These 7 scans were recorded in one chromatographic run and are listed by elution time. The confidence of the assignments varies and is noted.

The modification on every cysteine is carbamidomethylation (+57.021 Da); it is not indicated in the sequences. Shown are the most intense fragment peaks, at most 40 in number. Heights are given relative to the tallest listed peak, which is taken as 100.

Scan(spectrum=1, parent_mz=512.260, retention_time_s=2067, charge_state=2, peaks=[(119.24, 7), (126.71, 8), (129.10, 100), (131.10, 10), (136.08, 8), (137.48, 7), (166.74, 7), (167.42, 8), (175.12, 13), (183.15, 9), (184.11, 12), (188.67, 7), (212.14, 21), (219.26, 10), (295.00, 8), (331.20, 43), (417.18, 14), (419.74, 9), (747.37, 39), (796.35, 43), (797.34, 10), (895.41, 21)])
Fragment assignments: none
Leading candidate: unknown
Observed mass: 1022.505 Da

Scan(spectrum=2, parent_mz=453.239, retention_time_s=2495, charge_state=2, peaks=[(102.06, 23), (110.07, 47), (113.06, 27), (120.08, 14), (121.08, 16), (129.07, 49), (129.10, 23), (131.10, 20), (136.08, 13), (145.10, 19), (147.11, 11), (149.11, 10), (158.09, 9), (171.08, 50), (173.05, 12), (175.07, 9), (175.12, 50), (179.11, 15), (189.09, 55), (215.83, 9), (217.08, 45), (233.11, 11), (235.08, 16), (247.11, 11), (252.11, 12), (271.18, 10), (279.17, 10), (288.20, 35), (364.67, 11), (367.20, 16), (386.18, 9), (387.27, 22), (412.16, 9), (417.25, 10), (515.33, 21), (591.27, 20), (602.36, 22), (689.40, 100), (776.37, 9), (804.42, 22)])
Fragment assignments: y1+ (175.12); y2+ (288.20); y4+ (515.33); y5+ (602.36); y6+ (689.40); b2+ (217.08); y1-NH3+ (158.09); y2-NH3+ (271.18); a1+ (102.06); a2+ (189.09); SS internal (175.07)
Leading candidate: ESSSVQIR
ID confidence: leaning
Close rivals: none close
Observed mass: 904.463 Da

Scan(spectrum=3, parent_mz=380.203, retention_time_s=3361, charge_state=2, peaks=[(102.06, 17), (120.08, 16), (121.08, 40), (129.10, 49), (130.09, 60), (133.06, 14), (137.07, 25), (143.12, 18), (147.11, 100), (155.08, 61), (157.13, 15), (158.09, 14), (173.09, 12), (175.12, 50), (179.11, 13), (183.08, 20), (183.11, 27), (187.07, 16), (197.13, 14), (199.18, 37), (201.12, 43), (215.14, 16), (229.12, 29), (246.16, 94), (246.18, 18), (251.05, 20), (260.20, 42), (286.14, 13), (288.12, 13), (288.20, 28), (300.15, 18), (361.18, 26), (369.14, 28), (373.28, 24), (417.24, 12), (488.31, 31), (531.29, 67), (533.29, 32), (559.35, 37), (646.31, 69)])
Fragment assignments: y1+ (175.12); y2+ (246.16); y3+ (361.18); y5+ (531.29); y6+ (646.31); b2+ (229.12); b3+ (286.14); y1-NH3+ (158.09); a2+ (201.12); IDA internal (300.15)
Leading candidate: LDGIDAR
ID confidence: fairly confident
Close rivals: none close
Modified residues: none
Bonds covered: 6 of 6
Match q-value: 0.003
Observed mass: 758.391 Da
Residues the ladder does not order: none

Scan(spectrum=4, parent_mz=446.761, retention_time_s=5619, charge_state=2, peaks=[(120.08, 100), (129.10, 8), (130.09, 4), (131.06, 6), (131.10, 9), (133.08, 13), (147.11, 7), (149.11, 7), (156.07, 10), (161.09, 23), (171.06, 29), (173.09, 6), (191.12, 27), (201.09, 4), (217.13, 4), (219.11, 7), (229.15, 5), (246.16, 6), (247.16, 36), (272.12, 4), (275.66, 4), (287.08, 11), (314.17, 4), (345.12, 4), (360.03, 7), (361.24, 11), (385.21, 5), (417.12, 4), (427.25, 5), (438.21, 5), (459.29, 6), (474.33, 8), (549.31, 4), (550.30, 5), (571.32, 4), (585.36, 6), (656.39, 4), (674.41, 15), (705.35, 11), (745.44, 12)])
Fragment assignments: y1+ (147.11); y3+ (361.24); y4+ (474.33); b2+ (201.09); y1-H2O+ (129.10); y1-NH3+ (130.09); a2+ (173.09); immonium F (120.08)
Leading candidate: EAFALLTK
ID confidence: tentative
Close rivals: none close
Observed mass: 891.507 Da

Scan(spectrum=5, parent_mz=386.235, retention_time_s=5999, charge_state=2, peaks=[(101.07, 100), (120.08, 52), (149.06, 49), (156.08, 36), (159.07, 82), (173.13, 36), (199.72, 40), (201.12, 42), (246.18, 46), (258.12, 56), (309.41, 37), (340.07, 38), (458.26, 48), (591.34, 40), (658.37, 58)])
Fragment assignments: y2+ (246.18); y4+ (458.26); y6+ (658.37); b2+ (201.12); a2+ (173.13)
Leading candidate: ISLPDVK
ID confidence: leaning
Close rivals: none close
Observed mass: 770.455 Da

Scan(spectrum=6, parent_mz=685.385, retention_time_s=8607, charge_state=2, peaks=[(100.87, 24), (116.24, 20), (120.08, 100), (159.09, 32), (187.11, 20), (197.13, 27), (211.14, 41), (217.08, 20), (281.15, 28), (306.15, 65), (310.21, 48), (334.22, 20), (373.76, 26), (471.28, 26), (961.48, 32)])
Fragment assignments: y8+ (961.48); b2+ (197.13); b3+ (310.21)
Leading candidate: VPLVIQLTDDEK
ID confidence: leaning
Close rivals: none close
Observed mass: 1368.755 Da

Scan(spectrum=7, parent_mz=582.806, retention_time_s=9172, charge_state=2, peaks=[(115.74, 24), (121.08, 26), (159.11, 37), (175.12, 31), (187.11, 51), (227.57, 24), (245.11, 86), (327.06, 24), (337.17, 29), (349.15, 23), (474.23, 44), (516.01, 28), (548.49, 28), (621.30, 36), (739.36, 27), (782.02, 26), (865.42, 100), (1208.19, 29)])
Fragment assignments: y1+ (175.12); y4+ (474.23); y5+ (621.30); y7+ (865.42); b2+ (187.11); a2+ (159.11)
Leading candidate: SVIPFFPSDR
ID confidence: fairly confident
Close rivals: none close
Modified residues: none
Bonds covered: 5 of 9
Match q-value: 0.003
Observed mass: 1163.597 Da
Residues the ladder does not order: S1-V2, P4-F5, P7-D9

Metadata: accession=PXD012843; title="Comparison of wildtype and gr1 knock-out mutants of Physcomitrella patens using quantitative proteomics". Derived from Physcomitrium patens. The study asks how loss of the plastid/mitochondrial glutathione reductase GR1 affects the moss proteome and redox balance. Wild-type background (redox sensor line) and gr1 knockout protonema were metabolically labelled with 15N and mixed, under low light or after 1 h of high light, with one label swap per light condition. Conditions of this sample: material: protonema; treatment: low light; mixed genotypes: wild type background (plastid roGFP2 sensor line) and gr1 knockout. The proteins were cleaved with trypsin. Acquired on Q Exactive with HCD.